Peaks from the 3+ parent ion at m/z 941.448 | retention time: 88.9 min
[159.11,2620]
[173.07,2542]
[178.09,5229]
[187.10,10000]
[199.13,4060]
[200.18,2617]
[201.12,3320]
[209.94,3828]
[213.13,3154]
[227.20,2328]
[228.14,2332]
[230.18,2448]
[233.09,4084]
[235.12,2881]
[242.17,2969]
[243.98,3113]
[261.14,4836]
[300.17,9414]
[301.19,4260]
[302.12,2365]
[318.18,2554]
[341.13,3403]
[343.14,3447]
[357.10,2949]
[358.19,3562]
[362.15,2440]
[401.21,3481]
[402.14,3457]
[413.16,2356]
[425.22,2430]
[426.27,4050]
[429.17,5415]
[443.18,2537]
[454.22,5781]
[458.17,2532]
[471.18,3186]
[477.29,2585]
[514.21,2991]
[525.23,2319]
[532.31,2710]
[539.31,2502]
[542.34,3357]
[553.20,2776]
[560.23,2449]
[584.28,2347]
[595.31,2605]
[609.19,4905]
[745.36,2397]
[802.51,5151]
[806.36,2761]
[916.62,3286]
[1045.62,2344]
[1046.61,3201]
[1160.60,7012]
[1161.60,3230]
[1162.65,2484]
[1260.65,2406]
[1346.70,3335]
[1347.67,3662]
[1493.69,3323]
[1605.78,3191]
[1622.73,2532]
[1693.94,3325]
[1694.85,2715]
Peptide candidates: {"EGLFLQDNIVAEFSVDENGHMSATAK": 0.99}
PTMs: none
Chemical formula: C122H188N32O43S
Calculated mass: 2821.3229 Da
Share of listed intensity explained: 31%
Backbone bonds with an ion: 13 of 25
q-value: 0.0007
Observed mass: 2821.322 Da
Specificity: one end was not made by the enzyme
Order not fixed by the main ion series: E1-G2, F4-L5, Q6-V10, S14-V15, H20-M21, S22-K26
Interpreted peaks: [(477.29, "y5+"), (745.36, "y7+"), (802.51, "y8+"), (916.62, "y9+"), (1045.62, "y10+"), (1160.60, "y11+"), (1346.70, "y13+"), (1493.69, "y14+"), (1622.73, "y15+"), (1693.94, "y16+"), (187.10, "b2+"), (300.17, "b3+"), (560.23, "b5+"), (159.11, "a2+"), (532.31, "a5+"), (1161.60, "y11+ isotope"), (1694.85, "y16+ isotope")]

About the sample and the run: The digestion used trypsin. Fragmented by HCD. Expect fragment mass errors of up to 0.5 m/z.